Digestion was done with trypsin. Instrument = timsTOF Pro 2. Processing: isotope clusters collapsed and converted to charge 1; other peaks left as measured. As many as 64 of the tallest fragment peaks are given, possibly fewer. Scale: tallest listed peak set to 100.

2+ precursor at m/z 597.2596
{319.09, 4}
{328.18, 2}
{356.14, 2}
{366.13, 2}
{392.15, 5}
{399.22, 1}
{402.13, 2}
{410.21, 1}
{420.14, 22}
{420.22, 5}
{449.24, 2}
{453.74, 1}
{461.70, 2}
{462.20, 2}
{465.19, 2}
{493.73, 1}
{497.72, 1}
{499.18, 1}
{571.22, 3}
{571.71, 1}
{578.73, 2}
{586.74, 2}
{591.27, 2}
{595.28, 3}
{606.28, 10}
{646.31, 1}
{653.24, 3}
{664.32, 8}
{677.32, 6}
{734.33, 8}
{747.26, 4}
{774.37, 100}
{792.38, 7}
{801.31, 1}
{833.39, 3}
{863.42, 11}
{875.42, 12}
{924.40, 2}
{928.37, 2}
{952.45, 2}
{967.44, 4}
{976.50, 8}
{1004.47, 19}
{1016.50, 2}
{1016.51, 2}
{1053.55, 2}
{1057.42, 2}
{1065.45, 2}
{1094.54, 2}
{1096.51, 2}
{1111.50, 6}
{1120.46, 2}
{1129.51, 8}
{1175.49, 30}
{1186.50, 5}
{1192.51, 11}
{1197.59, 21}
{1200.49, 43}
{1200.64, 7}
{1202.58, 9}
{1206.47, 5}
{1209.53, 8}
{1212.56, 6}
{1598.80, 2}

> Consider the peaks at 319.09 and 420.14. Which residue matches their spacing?
Observed 101.05, residue mass 101.05, matched to threonine (T).

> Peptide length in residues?
A total of 11 residues.

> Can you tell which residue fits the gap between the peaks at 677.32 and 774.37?
Gap: 97.05 | Match: proline (P) | Residue mass: 97.05

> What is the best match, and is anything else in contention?
[Acetyl]-M[Oxidation]ETPAGESSAR (99%)

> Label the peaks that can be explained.
* 319.09 = b2
* 356.14 = b3-CH4SO
* 392.15 = a3
* 402.13 = b3-H2O
* 420.14 = b3
* 420.22 = y4
* 493.73 = y10-H2O²⁺
* 499.18 = b4-H2O
* 606.28 = y6
* 677.32 = y7
* 774.37 = y8
* 875.42 = y9
* 1004.47 = y10

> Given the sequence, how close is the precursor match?
From the calculated m/z, 597.2588, an error of +1.4 ppm follows.

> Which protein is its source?
Microtubule cross-linking factor 2 (Mtcl2, E1U8D0), residues 1 to 11.

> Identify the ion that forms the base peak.
The ion y8 gives the peak at m/z 774.37; it corresponds to the last 8 residues (PAGESSAR), charge 1+.